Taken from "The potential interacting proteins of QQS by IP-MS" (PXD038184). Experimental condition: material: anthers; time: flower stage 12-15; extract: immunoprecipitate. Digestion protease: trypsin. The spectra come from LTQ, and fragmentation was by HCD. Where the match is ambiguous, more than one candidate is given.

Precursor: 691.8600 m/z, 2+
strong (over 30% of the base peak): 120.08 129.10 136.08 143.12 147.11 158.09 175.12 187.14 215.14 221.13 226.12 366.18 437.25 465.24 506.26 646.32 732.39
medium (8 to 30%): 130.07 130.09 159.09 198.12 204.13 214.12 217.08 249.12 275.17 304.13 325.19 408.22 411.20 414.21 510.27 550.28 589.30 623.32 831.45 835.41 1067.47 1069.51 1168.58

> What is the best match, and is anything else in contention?
TIVSFGEVSSTQK
How sure: almost certain, 99%

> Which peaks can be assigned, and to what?
120.08 [imm F], 129.10 [y(1)-H2O], 130.09 [y(1)-NH3], 147.11 [y(1)], 187.14 [a(2)], 215.14 [b(2)], 275.17 [y(2)], 550.28 [y(5)], 835.41 [y(8)], 1069.51 [y(10)], 1168.58 [y(11)]

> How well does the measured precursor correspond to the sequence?
Since the calculated m/z is 691.8617, the error works out to -2.5 ppm.

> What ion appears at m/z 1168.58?
m/z: 1168.58 | Ion: y(11) | Description: the last 11 residues (VSFGEVSSTQK), charge 1+

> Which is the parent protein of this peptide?
Long chain acyl-CoA synthetase 2 (LACS2, Q9XIA9), residues 178 to 190; it is shared, with other genes numbering 2.